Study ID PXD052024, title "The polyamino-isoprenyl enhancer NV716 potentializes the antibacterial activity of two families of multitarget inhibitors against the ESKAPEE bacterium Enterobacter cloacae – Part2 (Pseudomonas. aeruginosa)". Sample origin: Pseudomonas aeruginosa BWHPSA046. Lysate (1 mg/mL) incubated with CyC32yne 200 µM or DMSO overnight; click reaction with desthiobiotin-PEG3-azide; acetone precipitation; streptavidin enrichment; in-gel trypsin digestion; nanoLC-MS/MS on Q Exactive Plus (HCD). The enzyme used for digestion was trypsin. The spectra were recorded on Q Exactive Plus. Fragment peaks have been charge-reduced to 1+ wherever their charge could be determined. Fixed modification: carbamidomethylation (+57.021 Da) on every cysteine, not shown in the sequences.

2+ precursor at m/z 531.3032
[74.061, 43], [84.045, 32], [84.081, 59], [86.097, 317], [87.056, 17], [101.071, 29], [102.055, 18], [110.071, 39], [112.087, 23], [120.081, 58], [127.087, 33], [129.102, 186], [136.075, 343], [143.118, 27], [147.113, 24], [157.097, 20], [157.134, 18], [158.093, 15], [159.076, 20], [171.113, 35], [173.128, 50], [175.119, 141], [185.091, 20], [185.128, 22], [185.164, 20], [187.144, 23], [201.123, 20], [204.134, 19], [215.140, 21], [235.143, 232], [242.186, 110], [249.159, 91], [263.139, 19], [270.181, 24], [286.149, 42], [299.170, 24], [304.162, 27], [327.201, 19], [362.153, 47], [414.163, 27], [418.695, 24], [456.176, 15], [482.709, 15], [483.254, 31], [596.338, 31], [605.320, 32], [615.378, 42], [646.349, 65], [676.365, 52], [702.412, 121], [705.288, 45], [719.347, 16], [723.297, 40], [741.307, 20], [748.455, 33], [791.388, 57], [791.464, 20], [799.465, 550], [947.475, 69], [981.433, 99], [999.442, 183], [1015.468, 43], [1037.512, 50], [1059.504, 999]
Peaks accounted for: 84.05 = Q-NH3 immonium, 84.08 = K-NH3 immonium, 86.10 = L/I immonium, 101.07 = Q immonium, 129.10 = y1-H2O, 136.08 = Y immonium, 147.11 = y1, 204.13 = y2, 235.14 = a2, 263.14 = b2, 299.17 = GIQ internal, 483.25 = PSGIQ internal, 596.34 = PSGIQI internal, 615.38 = y6, 702.41 = y7, 799.47 = y8
Candidate peptides: {"YVPSGIQIGK": 0.98}
Modifications: none | Precursor mass error: +0.1 ppm | Intensity explained: 41% | Precursor neutral mass: 1060.592 Da | Order taken from the database: Y1-V2, G5-I8